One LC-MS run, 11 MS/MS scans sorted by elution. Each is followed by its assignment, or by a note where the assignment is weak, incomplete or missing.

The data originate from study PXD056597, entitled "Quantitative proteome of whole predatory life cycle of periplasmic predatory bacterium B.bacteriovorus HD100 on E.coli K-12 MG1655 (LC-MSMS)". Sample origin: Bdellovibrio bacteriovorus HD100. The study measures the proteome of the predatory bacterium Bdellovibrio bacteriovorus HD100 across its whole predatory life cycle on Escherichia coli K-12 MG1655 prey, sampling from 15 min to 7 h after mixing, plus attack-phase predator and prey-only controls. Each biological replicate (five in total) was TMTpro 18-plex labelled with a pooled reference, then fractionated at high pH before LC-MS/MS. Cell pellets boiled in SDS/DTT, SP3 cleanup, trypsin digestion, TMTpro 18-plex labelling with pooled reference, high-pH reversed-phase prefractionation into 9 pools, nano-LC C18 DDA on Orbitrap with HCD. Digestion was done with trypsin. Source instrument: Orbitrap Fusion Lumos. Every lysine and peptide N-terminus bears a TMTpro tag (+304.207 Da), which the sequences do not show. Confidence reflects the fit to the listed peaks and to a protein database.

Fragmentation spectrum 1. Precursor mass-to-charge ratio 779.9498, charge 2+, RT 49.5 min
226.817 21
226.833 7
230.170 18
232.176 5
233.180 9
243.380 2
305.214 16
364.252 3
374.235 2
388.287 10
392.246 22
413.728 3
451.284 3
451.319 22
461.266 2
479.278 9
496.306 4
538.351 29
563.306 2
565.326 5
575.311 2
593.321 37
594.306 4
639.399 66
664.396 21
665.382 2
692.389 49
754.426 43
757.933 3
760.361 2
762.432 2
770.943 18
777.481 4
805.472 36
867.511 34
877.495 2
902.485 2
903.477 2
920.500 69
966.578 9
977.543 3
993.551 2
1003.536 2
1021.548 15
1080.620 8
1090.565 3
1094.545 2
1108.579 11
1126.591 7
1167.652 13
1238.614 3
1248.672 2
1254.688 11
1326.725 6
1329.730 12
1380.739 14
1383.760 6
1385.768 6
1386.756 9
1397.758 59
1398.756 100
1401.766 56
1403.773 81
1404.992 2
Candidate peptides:
#1 SSNVLDTSK (confidence 99%)
Mods: only the fixed ones
Explained intensity: 54%
Protein's organism: Bdellovibrio bacteriovorus
Peaks accounted for: tag ion = 305.21, a1+ = 364.25, b1+ = 392.25, a2+ = 451.28, y1+ = 451.32, b2-H2O+ = 461.27, b2+ = 479.28, y2+ = 538.35, a3+ = 565.33, b3-H2O+ = 575.31, b3+ = 593.32, y3+ = 639.40, a4+ = 664.40, b4+ = 692.39, y4+ = 754.43, p-H2O++ = 770.94, a5+ = 777.48, b5+ = 805.47, y5+ = 867.51, b6-H2O+ = 902.49, b6-NH3+ = 903.48, b6+ = 920.50, y6+ = 966.58, a7+ = 993.55, b7-H2O+ = 1003.54, b7+ = 1021.55, y7+ = 1080.62, b8-H2O+ = 1090.57, b8+ = 1108.58, y8+ = 1167.65

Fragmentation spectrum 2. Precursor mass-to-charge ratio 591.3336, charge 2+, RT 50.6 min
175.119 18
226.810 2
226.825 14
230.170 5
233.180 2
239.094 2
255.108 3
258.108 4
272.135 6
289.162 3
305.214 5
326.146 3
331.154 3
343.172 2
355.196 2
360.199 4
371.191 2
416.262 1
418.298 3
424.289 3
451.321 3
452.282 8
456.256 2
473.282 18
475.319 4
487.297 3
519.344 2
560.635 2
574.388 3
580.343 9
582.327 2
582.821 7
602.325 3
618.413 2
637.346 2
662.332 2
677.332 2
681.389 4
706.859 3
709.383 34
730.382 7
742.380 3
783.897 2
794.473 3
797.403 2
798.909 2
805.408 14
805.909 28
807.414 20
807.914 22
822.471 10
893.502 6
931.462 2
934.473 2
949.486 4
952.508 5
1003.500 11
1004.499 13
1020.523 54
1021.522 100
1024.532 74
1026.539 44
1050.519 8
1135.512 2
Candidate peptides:
#1 FQEIANR (confidence 99%)
Mods: only the fixed ones
Explained intensity: 24%
Protein's organism: Bdellovibrio bacteriovorus
Peaks accounted for: y1+ = 175.12, y2-NH3+ = 272.14, y2+ = 289.16, tag ion = 305.21, y3-NH3+ = 343.17, y3+ = 360.20, QEI internal = 371.19, a1+ = 424.29, b1+ = 452.28, y4-NH3+ = 456.26, y4+ = 473.28, b2+ = 580.34, p-H2O++ = 582.33, p-NH3++ = 582.82, y5+ = 602.33, a3+ = 681.39, b3+ = 709.38, y6+ = 730.38, a4+ = 794.47, b4+ = 822.47, b5+ = 893.50

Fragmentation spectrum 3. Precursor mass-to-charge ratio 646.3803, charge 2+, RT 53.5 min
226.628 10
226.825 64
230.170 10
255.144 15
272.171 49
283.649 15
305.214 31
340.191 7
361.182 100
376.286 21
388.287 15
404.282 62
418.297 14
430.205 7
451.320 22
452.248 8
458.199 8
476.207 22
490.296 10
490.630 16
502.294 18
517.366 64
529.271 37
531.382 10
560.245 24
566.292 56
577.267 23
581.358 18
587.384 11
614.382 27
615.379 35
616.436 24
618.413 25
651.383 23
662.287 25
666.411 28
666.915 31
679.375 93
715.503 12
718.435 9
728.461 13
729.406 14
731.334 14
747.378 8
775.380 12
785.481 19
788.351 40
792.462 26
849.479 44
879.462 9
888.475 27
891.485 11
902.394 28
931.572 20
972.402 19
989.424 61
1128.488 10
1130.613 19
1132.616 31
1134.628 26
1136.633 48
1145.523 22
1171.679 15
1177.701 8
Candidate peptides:
#1 VIVVTDGER (confidence 99%)
Mods: only the fixed ones
Explained intensity: 24%
Protein's organism: Bdellovibrio bacteriovorus
Peaks accounted for: tag ion = 305.21, y3+ = 361.18, a1+ = 376.29, b1+ = 404.28, y4-H2O+ = 458.20, y4+ = 476.21, b2+ = 517.37, b3+ = 616.44, b4+ = 715.50, y8+ = 888.48, b6+ = 931.57
Further peaks fit a co-eluting peptide: M[Oxidation]GGLLGVSNGSDQEPR [z=3] - y2+ = 272.17, y4+ = 529.27, b3+ = 566.29, b4+ = 679.38, y6+ = 731.33, y7+ = 788.35, b5+ = 792.46, b6+ = 849.48, y8+ = 902.39, y9+ = 989.42, y11+ = 1145.52

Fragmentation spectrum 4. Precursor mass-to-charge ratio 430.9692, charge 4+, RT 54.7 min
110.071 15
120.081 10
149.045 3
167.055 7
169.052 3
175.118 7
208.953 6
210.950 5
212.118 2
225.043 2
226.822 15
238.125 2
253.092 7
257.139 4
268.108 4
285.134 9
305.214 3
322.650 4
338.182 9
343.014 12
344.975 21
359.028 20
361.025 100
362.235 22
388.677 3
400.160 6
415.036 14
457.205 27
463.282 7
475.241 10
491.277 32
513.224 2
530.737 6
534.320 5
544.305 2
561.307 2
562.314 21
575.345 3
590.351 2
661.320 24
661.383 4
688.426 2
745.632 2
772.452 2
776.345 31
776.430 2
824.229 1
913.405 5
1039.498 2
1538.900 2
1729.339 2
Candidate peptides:
#1 GEAVFHDWHYR (confidence 99%)
Mods: only the fixed ones
Explained intensity: 54%
Protein's organism: Bdellovibrio bacteriovorus
Peaks accounted for: immonium H = 110.07, immonium F = 120.08, y1+ = 175.12, y3++ = 238.13, HD internal = 253.09, FH-CO internal = 257.14, FH internal = 285.13, tag ion = 305.21, y4-NH3++ = 322.65, y2+ = 338.18, b1+ = 362.24, y5++ = 388.68, FHD internal = 400.16, y6++ = 457.21, a2+ = 463.28, y3+ = 475.24, b2+ = 491.28, y7++ = 530.74, a3+ = 534.32, b3-H2O+ = 544.31, b3+ = 562.31, y4+ = 661.32, b4+ = 661.38, y5+ = 776.35, y6+ = 913.41

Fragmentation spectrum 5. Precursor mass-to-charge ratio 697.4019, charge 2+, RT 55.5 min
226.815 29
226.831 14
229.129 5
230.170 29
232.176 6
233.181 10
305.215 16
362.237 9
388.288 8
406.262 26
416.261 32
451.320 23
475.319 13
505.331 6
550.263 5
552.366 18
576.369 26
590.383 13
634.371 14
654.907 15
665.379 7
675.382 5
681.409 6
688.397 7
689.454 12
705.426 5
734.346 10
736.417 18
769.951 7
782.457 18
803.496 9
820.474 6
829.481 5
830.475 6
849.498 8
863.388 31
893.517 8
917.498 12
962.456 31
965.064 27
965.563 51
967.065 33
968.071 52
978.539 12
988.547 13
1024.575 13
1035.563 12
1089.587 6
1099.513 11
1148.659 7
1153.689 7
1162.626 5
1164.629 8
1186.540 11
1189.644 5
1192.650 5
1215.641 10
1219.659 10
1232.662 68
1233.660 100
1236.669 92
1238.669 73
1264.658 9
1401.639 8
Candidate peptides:
#1 TASTALEGIAR (confidence 90%)
Mods: only the fixed ones
Explained intensity: 15%
Protein's organism: Bdellovibrio bacteriovorus
Peaks accounted for: y2-NH3+ = 229.13, tag ion = 305.22, b1+ = 406.26, y4+ = 416.26, b4+ = 665.38, p-H2O++ = 688.40, b5+ = 736.42, y8+ = 830.48, b6+ = 849.50, y9+ = 917.50, b7+ = 978.54, y10+ = 988.55, b8+ = 1035.56, b9+ = 1148.66

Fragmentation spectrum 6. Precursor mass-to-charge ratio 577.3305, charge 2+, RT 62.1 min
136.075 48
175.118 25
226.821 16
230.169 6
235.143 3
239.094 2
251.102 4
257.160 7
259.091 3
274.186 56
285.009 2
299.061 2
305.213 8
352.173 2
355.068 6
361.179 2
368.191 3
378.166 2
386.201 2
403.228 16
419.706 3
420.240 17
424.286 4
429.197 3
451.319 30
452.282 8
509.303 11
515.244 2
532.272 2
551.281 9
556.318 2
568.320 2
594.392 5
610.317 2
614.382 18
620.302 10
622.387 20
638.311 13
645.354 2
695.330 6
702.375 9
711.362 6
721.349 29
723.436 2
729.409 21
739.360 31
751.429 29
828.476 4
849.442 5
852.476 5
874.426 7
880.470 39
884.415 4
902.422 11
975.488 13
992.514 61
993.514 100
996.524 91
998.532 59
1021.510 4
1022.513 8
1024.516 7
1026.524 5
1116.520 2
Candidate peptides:
#1 FGLEEVR (confidence 99%)
Mods: only the fixed ones
Explained intensity: 27%
Protein's organism: Bdellovibrio bacteriovorus
Peaks accounted for: y1+ = 175.12, y2-NH3+ = 257.16, y2+ = 274.19, tag ion = 305.21, y3-NH3+ = 386.20, y3+ = 403.23, a1+ = 424.29, GLEE internal = 429.20, b1+ = 452.28, b2+ = 509.30, y4-NH3+ = 515.24, y4+ = 532.27, p-H2O++ = 568.32, a3+ = 594.39, b3+ = 622.39, y5+ = 645.35, y6+ = 702.38, a4+ = 723.44, b4+ = 751.43, a5+ = 852.48, b5+ = 880.47

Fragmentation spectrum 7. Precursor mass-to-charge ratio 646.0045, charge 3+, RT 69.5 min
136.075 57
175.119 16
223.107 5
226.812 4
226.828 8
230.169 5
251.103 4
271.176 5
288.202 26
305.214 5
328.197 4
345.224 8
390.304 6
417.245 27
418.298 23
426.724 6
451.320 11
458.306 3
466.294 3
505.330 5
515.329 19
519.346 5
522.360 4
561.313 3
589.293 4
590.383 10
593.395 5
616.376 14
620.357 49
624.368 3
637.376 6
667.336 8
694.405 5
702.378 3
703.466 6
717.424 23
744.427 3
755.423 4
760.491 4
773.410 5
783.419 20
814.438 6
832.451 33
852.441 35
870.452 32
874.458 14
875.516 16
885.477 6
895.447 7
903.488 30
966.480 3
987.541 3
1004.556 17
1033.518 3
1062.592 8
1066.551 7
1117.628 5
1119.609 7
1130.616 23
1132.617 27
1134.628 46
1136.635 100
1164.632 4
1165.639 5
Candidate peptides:
#1 ISDYSYADTTGLGIR (confidence 99%)
Mods: only the fixed ones
Explained intensity: 52%
Protein's organism: Bdellovibrio bacteriovorus
Peaks accounted for: immonium Y = 136.08, y1+ = 175.12, YS-CO internal = 223.11, YS internal = 251.10, y2-NH3+ = 271.18, y2+ = 288.20, tag ion = 305.21, y3-NH3+ = 328.20, y3+ = 345.22, a1+ = 390.30, b1+ = 418.30, y4+ = 458.31, b2+ = 505.33, y5+ = 515.33, y6+ = 616.38, b3+ = 620.36, y7+ = 717.42, a4+ = 755.42, b4+ = 783.42, y8-H2O+ = 814.44, y8+ = 832.45, b5-H2O+ = 852.44, b5+ = 870.45, y9-H2O+ = 885.48, y9+ = 903.49, b6+ = 1033.52, y10+ = 1066.55
Further peaks fit a co-eluting peptide: LTALGDELR [z=2] - y3+ = 417.25, b2+ = 519.35, y5+ = 589.29, b3+ = 590.38, y6+ = 702.38, b4+ = 703.47, b5+ = 760.49, y7+ = 773.41, y8+ = 874.46, b6+ = 875.52, b7+ = 1004.56

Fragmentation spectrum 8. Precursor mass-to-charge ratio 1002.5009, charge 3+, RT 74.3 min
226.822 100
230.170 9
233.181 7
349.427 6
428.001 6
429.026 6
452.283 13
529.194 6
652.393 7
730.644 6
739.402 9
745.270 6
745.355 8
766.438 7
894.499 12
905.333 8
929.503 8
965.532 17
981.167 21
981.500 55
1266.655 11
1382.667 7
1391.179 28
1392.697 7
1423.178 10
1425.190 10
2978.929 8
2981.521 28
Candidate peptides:
#1 FSINQAWDM[Oxidation]DVEEAQKNEAR (confidence 90%)
Mods: oxidation on M9
Explained intensity: 36%
Protein's organism: Bdellovibrio bacteriovorus
Peaks accounted for: b1+ = 452.28, b3+ = 652.39, y10++ = 739.40, b4+ = 766.44, b5+ = 894.50, b6+ = 965.53, p-CH4SO+++ = 981.17, p-CH4SO+++ 13C = 981.50, b8+ = 1266.66

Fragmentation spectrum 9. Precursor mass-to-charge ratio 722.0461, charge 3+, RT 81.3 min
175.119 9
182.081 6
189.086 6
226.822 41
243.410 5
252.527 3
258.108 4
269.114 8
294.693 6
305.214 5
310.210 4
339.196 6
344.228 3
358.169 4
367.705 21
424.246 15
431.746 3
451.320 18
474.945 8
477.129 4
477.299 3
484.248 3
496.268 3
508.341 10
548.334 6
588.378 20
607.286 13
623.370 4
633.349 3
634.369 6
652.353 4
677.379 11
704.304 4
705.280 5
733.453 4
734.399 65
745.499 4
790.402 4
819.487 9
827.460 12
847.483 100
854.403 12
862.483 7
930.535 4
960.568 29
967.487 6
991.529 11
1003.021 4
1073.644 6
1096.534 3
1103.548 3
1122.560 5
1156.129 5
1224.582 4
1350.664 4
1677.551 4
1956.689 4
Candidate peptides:
#1 M[Oxidation]TWDIQEIGFDGK (confidence 90%)
Mods: oxidation on M1
Explained intensity: 13%
Protein's organism: Bdellovibrio bacteriovorus
Peaks accounted for: tag ion = 305.21, y1+ = 451.32, y2+ = 508.34, y3+ = 623.37, b4-CH4SO+ = 790.40, y5+ = 827.46, b4+ = 854.40, b5+ = 967.49, b7+ = 1224.58
Further peaks fit a co-eluting peptide: ELSVEEMLDQVHK [z=3] - y2+ = 588.38, b3+ = 634.37, b5+ = 862.48, y5+ = 930.54, b6+ = 991.53, b7+ = 1122.56

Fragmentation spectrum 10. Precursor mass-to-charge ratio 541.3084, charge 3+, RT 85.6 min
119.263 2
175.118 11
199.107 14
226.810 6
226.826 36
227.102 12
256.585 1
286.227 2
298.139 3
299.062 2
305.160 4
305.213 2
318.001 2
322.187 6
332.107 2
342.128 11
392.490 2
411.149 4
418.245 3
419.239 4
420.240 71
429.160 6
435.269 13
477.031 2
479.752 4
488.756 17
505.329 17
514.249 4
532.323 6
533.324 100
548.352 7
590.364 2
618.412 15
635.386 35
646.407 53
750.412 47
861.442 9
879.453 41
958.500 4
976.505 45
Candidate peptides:
#1 DLLPEDSILFR (confidence 50%)
#2 DLLPEDSLLFR (confidence 50%)
Peaks accounted for, taking the likeliest candidate: y1+ = 175.12, PE-CO internal = 199.11, PE internal = 227.10, y2-NH3+ = 305.16, tag ion = 305.21, y2+ = 322.19, EDS internal = 332.11, PED internal = 342.13, y3-NH3+ = 418.25, b1+ = 420.24, PEDS internal = 429.16, y3+ = 435.27, y8-H2O++ = 479.75, y8++ = 488.76, a2+ = 505.33, b2+ = 533.32, y4+ = 548.35, a3+ = 618.41, y5+ = 635.39, b3+ = 646.41, y6+ = 750.41, y7-H2O+ = 861.44, y7+ = 879.45, y8-H2O+ = 958.50, y8+ = 976.51

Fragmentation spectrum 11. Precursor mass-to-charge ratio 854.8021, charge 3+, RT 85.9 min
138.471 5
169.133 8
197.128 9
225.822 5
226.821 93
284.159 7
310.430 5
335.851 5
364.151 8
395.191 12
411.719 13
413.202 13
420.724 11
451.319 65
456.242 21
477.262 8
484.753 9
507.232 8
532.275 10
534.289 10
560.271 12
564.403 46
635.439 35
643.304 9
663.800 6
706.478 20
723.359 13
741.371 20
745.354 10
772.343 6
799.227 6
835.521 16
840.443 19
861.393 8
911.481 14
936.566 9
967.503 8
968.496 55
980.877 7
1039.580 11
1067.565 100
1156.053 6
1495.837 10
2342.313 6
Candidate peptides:
#1 GDYTVAGVPVSEFTEAALK (confidence 99%)
Mods: only the fixed ones
Explained intensity: 63%
Protein's organism: Bdellovibrio bacteriovorus
Peaks accounted for: VP-CO internal = 169.13, VP internal = 197.13, PVS internal = 284.16, SEF internal = 364.15, PVSE internal = 413.20, y1+ = 451.32, b2+ = 477.26, PVSEF internal = 560.27, y2+ = 564.40, y3+ = 635.44, y4+ = 706.48, b4-H2O+ = 723.36, b4+ = 741.37, y5+ = 835.52, b5+ = 840.44, b6+ = 911.48, y6+ = 936.57, b7+ = 968.50, b8+ = 1067.57, y11+ = 1495.84